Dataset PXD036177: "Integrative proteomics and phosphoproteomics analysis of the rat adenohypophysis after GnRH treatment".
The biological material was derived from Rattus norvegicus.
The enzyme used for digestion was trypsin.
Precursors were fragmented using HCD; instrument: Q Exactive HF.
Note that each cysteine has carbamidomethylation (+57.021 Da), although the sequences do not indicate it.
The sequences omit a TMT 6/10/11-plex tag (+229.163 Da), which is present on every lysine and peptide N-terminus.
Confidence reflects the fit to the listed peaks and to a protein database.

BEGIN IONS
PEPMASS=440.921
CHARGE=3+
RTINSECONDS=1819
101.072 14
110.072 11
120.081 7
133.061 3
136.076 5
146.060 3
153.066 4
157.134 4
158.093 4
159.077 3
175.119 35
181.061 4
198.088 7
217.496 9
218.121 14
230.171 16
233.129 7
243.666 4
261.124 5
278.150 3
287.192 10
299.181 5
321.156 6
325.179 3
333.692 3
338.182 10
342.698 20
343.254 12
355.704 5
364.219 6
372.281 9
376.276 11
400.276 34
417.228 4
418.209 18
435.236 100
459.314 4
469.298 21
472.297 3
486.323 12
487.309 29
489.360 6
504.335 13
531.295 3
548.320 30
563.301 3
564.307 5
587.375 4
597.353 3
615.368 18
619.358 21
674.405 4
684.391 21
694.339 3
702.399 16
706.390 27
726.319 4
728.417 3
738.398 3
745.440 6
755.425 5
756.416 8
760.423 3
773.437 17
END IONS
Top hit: GLSQSALPYR, 99%
Modified residues: only the fixed ones | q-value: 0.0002 | Observed mass: 1319.741 Da | Order taken from the database: none
Peak labels: 175.119 -> y1 | 338.182 -> y2 | 435.236 -> y3 | 218.121 -> y3++ | 548.320 -> y4 | 619.358 -> y5 | 706.390 -> y6 | 287.192 -> b1 | 400.276 -> b2 | 487.309 -> b3 | 615.368 -> b4 | 702.399 -> b5 | 773.437 -> b6 | 158.093 -> y1-NH3 | 321.156 -> y2-NH3 | 417.228 -> y3-H2O | 418.209 -> y3-NH3 | 531.295 -> y4-NH3 | 469.298 -> b3-H2O | 597.353 -> b4-H2O | 684.391 -> b5-H2O | 755.425 -> b6-H2O | 756.416 -> b6-NH3 | 372.281 -> a2 | 459.314 -> a3 | 587.375 -> a4 | 674.405 -> a5 | 745.440 -> a6 | 159.077 -> internal SA | 233.129 -> internal PY-CO | 261.124 -> internal PY | 101.072 -> Imm-Q | 136.076 -> Imm-Y | 230.171 -> tag ion